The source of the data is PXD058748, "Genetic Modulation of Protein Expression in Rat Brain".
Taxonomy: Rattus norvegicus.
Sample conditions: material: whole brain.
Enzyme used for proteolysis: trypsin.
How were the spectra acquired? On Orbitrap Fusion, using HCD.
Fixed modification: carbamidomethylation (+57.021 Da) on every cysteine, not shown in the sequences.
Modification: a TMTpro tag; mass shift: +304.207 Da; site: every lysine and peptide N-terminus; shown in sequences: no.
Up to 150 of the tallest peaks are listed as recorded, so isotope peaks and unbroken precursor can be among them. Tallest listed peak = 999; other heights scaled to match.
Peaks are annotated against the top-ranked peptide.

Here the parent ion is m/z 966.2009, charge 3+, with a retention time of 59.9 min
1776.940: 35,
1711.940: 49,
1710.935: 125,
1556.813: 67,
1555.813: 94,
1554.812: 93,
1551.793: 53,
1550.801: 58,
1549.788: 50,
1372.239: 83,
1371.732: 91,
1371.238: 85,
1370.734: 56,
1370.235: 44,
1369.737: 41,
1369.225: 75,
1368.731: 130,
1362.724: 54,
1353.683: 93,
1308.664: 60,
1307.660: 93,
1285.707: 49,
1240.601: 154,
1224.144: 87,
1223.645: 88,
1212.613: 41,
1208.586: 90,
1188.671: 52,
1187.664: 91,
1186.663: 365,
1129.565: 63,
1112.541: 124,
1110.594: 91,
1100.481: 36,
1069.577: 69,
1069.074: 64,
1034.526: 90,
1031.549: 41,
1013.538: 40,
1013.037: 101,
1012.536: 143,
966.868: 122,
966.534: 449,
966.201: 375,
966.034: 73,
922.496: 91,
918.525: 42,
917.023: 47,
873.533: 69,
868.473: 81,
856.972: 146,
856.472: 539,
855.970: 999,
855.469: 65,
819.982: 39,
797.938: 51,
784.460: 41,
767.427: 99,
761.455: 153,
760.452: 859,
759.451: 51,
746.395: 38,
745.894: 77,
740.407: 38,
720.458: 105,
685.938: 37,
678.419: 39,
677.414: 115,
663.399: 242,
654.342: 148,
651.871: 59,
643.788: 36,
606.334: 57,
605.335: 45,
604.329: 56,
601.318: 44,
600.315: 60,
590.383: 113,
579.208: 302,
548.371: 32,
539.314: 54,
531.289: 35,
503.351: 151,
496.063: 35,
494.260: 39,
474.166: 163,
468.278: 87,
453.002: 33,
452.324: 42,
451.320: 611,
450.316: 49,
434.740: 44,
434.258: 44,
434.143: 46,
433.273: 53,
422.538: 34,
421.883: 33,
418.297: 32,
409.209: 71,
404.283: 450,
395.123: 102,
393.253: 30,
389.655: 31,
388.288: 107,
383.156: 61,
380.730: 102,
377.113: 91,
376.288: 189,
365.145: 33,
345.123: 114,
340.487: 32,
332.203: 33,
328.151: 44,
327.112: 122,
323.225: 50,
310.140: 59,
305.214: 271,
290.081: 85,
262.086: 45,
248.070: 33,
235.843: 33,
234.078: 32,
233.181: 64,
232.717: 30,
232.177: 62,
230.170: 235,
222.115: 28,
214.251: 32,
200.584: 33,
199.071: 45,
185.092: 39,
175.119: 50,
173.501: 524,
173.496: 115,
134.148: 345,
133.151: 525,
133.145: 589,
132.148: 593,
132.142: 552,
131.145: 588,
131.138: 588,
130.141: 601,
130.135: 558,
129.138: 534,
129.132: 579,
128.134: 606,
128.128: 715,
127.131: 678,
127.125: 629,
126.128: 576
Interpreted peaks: y1 451.320; y3 663.399; y3^2 332.203; y4 760.452; y4^2 380.730; y5 873.533; y8 1186.663; y12^2 797.938; y18^2 1110.594; b1 404.283; b2 503.351; b3 590.383; b4 677.414; b10^2 651.871; b14 1710.935; b14^2 855.970; b17^2 1012.536; b18^2 1069.074; b21^2 1223.645; b10-17 1285.707; b12-17^2 740.407; a1 376.288; precursor^3 966.201; int SP 185.092; int PPD 310.140; int PPVD 409.209; whole tag 305.214; tag reporter 126.128; tag reporter 127.125; tag reporter 127.131; tag reporter 128.128; tag reporter 128.134; tag reporter 129.132; tag reporter 129.138; tag reporter 130.135; tag reporter 130.141; tag reporter 131.138; tag reporter 131.145; tag reporter 132.142; tag reporter 132.148; tag reporter 133.145; tag reporter 133.151; tag reporter 134.148; y1 isotope 452.324; b4 isotope 678.419; y4 isotope 761.455; b14^2 isotope 856.472; b14^2 2nd isotope 856.972; precursor^3 isotope 966.534; precursor^3 2nd isotope 966.868; b17^2 isotope 1013.037; b17^2 2nd isotope 1013.538; b18^2 isotope 1069.577; y8 isotope 1187.664; y8 2nd isotope 1188.671; b21^2 isotope 1224.144; b14 isotope 1711.940
Match: VVSSPSTSPRPPVDPSELPPDK (prob. 90%)
Mass error: -1.0 ppm | Intensity explained: 72% | Backbone bonds with an ion: 10 of 21 | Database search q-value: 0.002 | Observed mass: 2895.581 Da